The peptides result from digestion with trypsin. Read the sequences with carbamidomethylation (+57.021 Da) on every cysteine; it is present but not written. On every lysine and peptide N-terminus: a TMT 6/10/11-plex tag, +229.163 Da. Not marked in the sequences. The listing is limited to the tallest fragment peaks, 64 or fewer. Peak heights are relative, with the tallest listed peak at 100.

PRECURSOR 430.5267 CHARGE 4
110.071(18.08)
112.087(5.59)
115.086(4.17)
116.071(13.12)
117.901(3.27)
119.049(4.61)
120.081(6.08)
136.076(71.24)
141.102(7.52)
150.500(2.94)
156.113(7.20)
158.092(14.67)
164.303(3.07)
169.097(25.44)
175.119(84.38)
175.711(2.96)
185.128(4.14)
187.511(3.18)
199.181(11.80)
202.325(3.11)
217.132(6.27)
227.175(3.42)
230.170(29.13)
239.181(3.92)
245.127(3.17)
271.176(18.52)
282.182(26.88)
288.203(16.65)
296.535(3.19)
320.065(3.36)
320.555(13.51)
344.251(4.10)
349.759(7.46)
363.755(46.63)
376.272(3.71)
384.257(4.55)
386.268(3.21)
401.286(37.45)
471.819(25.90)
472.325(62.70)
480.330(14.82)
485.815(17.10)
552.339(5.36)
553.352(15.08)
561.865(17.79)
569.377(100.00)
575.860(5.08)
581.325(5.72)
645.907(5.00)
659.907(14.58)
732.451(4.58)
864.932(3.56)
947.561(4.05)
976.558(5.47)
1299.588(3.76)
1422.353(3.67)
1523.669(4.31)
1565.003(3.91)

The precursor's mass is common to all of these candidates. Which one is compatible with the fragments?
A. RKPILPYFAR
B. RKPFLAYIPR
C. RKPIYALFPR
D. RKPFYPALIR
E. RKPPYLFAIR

D; RKPFYPALIR.

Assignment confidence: 99%
Ions assigned: 112.087: Imm-R-NH3, 120.081: Imm-F, 136.076: Imm-Y, 141.102: int PA-CO, 158.092: y1-NH3, 169.097: int PA, 175.119: y1, 185.128: int AL, 199.181: int LI-CO, 217.132: int PF-CO, 227.175: int LI, 230.170: whole tag, 245.127: int PF, 271.176: y2-NH3, 282.182: int PAL, 288.203: y2, 363.755: b2-NH3 2+, 384.257: y3-NH3, 386.268: b1, 401.286: y3, 472.325: y4, 485.815: b4-NH3 2+, 569.377: y5, 575.860: b5 2+, 659.907: b7 2+, 976.558: y8